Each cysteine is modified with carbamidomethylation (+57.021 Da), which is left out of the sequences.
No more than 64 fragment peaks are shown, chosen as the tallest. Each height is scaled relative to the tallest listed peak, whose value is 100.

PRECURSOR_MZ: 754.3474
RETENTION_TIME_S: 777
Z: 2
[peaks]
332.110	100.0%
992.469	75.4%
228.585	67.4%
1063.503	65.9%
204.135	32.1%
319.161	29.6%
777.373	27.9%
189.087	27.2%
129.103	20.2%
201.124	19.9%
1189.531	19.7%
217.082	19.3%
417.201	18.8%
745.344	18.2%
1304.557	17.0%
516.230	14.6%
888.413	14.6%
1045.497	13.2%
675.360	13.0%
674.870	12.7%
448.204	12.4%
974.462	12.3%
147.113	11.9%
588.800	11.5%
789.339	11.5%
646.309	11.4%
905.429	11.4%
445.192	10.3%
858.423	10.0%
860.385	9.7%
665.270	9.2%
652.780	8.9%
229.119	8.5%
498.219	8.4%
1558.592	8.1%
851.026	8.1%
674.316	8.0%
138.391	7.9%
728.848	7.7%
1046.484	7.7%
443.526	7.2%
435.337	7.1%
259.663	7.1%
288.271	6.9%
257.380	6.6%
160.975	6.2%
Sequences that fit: {"SEDIASQSNKEN[Deamidated]GK": "99%"}
PTMs: deamidation on N12
Precursor mass error: +0.3 ppm
Intensity explained: 75%
Backbone bonds with an ion: 10 of 13
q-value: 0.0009
Protein: Zinc finger CCCH domain-containing protein 7A (ZC3H7A, Q8IWR0)
Location: 829-842
Precursor neutral mass: 1506.680 Da
Fragment ions:
* 129.103 = y1-H2O
* 147.113 = y1
* 189.087 = a2
* 201.124 = int DI-CO
* 204.135 = y2
* 217.082 = b2
* 229.119 = int DI
* 319.161 = y3
* 332.110 = b3
* 417.201 = a4
* 445.192 = b4
* 448.204 = y4
* 498.219 = b5-H2O
* 516.230 = b5
* 588.800 = y11++
* 646.309 = y12++
* 652.780 = b12++
* 745.344 = p-H2O++
* 777.373 = y7
* 888.413 = y8-NH3
* 905.429 = y8
* 974.462 = y9-H2O
* 992.469 = y9
* 1045.497 = y10-H2O
* 1046.484 = y10-NH3
* 1063.503 = y10
* 1189.531 = b11
* 1304.557 = b12

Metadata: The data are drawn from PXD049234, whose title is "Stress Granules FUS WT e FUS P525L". The origin of the sample is Homo sapiens. Recorded for this sample: material: stress granule immunoprecipitate; genotype: FUS P525L; treatment: anti-GFP pull-down (GFP-G3BP1); stress: sodium arsenite 0.5 mM. Digest: trypsin. The fragmentation method was HCD, and the measurements were made on Orbitrap Exploris 480.